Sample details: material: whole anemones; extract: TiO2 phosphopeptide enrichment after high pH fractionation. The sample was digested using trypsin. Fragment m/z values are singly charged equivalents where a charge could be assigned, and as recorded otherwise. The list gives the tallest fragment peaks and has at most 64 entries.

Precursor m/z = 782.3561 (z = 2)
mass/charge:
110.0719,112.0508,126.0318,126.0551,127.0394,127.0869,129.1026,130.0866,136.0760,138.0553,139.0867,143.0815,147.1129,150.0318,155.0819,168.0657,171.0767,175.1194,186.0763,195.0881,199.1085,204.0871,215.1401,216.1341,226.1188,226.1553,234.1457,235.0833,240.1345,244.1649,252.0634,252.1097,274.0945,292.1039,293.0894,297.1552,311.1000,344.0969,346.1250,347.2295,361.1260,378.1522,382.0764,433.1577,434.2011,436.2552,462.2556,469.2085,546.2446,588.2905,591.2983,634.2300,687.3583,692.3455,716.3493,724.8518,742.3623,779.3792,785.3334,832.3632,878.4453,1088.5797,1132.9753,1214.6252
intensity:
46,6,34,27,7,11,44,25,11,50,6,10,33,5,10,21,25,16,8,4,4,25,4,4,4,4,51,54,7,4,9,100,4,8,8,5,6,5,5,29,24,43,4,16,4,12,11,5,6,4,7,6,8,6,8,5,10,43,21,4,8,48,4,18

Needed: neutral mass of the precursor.
In daltons, 1562.698, from (m/z − 1.00728) × 2.

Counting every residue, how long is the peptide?
14 amino acid residues.

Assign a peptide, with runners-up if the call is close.
NHGS[Phospho]PLVSTEDLSK
Conf.: 0.99

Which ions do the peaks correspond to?
147.1129 y1 | 234.1457 y2 | 347.2295 y3 | 462.2556 y4 | 591.2983 y5 | 692.3455 y6 | 779.3792 y7 | 878.4453 y8 | 1088.5797 y10 | 252.1097 b2 | 785.3334 b7 | 129.1026 y1-H2O | 130.0866 y1-NH3 | 216.1341 y2-H2O | 1214.6252 y12-H3PO4 | 235.0833 b2-NH3 | 292.1039 b3-NH3 | 378.1522 b4-H3PO4 | 588.2905 b6-H3PO4 | 687.3583 b7-H3PO4 | 195.0881 internal HG | 346.1250 internal TED | 433.1577 internal STED | 110.0719 imm. H

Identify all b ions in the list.
b2 and b7.

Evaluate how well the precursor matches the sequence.
Compared with the calculated m/z (782.3562), the error amounts to -0.1 ppm.